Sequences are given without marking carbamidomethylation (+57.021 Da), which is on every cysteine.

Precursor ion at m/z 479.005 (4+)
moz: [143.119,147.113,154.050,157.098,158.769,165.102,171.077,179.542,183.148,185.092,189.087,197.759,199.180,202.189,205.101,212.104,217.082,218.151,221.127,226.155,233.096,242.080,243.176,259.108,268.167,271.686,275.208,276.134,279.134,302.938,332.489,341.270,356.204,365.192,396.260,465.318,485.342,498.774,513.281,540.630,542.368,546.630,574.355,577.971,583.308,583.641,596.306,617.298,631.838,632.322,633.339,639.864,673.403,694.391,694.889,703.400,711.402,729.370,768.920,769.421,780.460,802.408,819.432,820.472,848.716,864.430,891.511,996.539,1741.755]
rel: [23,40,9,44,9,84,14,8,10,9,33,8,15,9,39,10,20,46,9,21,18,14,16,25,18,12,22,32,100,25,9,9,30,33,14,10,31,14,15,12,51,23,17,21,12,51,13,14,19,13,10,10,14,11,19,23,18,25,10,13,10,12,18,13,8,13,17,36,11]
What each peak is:
- 147.113: y1
- 275.208: y2
- 485.342: y4
- 243.176: y4^2
- 542.368: y5
- 271.686: y5^2
- 673.403: y6
- 820.472: y7
- 891.511: y8
- 574.355: y10^2
- 703.400: y12^2
- 768.920: y13^2
- 819.432: y14^2
- 546.630: y14^3
- 276.134: b2
- 694.391: y12-H2O^2
- 694.889: y12-NH3^2
- 259.108: b2-NH3
- 268.167: int. GPL
- 396.260: int. GPLK
- 769.421: y13^2 iso1
Top candidate: FQTMEEKKAFMGPLKK, 99%
Elemental formula: C87H141N21O23S2 | Calculated mass: 1911.9951 Da | Backbone bonds with an ion: 11 of 15 | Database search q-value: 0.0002 | From protein: Large ribosomal subunit protein uL3 (RPL3, P39023) | Location: 379-394 | Precursor neutral mass: 1911.991 Da | Residues the ladder does not order: F1-Q2, P13-L14

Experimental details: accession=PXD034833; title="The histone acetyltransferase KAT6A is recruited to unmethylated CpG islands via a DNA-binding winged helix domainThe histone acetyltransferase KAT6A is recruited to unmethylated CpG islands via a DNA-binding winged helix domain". Organism of origin: Homo sapiens. Protein cleavage by trypsin. Acquisition details: instrument Q Exactive HF, fragmentation HCD.